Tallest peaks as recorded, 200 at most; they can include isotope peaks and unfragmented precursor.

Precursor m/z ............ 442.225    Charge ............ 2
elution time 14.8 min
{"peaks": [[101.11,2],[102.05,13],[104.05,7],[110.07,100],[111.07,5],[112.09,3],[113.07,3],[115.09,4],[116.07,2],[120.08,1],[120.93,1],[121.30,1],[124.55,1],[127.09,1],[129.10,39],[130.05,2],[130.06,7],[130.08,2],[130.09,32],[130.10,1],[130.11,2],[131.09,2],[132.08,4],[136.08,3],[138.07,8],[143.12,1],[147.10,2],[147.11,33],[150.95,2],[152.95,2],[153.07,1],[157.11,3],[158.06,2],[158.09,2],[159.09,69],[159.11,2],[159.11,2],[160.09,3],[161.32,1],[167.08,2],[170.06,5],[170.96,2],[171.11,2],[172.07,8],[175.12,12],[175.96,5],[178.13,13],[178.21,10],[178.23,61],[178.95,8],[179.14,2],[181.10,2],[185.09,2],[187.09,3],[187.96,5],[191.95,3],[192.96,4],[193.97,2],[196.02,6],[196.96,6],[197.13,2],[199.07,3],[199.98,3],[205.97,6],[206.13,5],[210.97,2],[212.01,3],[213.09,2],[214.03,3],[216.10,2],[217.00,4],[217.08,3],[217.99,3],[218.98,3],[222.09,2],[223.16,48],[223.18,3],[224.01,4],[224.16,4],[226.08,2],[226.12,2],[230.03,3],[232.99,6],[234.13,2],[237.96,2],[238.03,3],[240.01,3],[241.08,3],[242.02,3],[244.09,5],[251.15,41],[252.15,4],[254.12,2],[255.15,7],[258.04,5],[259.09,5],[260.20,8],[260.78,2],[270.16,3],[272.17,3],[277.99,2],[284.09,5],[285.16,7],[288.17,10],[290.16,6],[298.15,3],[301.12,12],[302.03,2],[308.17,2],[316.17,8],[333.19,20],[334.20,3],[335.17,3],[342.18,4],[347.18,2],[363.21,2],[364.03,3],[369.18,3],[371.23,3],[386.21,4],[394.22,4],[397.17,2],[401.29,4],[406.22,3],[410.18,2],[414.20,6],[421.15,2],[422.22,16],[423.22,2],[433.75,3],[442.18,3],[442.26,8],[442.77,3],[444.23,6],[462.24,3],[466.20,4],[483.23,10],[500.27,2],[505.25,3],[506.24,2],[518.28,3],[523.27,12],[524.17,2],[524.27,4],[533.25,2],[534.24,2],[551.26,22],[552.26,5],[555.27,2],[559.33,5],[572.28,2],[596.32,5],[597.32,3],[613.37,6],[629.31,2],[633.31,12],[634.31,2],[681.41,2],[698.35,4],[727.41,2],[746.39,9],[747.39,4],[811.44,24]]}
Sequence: HLGNEWK, high
Calculated mass: 882.4348 Da; Taxon: Arabidopsis thaliana; Measured neutral mass: 882.435 Da; Peptide ends: one end was not made by the enzyme; Order taken from the database: none
Annotated peaks:
147.11,y1 +K
333.19,y2 +W
462.24,y3 +E
633.31,y5 +GN
746.39,y6 +L
251.15,b2 +HL
308.17,b3 +G
422.22,b4 +N
551.26,b5 +E
369.18,b6(2+) +W
129.10,y1-H2O
130.09,y1-NH3
316.17,y2-NH3
444.23,y3-H2O
290.16,b3-H2O
533.25,b5-H2O
534.24,b5-NH3
223.16,a2
394.22,a4
523.27,a5
143.12,int LG-CO
171.11,int LG
172.07,int GN
216.10,int NE-CO
226.08,int NE-H2O
244.09,int NE
285.16,int LGN
301.12,int GNE
414.20,int LGNE
101.11,imm(K)
102.05,imm(E)
110.07,imm(H)
159.09,imm(W)
111.07,imm(H) M+1
131.09,y1-NH3 M+1
160.09,imm(W) M+1
224.16,a2 M+1
252.15,b2 M+1
334.20,y2 M+1
423.22,b4 M+1
524.27,a5 M+1
552.26,b5 M+1
634.31,y5 M+1
747.39,y6 M+1

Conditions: Organism(s): Arabidopsis thaliana. Protein cleavage by trypsin. MS/MS fragmentation: HCD.